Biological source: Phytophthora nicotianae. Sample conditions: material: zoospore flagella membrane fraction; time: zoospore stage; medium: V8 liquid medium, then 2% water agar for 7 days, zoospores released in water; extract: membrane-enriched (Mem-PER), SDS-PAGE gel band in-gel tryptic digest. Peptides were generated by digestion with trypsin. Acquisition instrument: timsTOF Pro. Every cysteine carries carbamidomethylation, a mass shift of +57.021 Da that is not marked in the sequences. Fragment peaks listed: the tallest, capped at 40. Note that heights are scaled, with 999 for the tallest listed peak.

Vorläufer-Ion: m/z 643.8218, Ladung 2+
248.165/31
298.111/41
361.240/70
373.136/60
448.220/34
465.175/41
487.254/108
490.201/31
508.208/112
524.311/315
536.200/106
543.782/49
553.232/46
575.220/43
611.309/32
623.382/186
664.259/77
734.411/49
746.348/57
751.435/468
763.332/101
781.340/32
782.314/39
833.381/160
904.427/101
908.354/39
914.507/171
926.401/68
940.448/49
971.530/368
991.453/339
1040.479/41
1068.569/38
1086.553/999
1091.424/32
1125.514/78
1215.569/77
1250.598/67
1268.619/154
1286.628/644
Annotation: y2 (248.165); y3 (361.240); y4 (524.311); y5 (623.382); y6 (751.435); y7 (914.507); y8 (971.530); y9 (1086.553); y9^2 (543.782); y10 (1215.569); b4 (373.136); b5 (536.200); b6 (664.259); b7 (763.332); b8 (926.401); y6-17 (734.411); b3-18 (298.111); a5 (508.208); prec (1286.628); int GYQV (448.220)
Sequence: AEDGYQVYLTK
Confidence in the match: very high, 99%
Calculated mass: 1285.6190 Da
Intensity explained: 73%
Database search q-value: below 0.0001
Observed mass: 1285.629 Da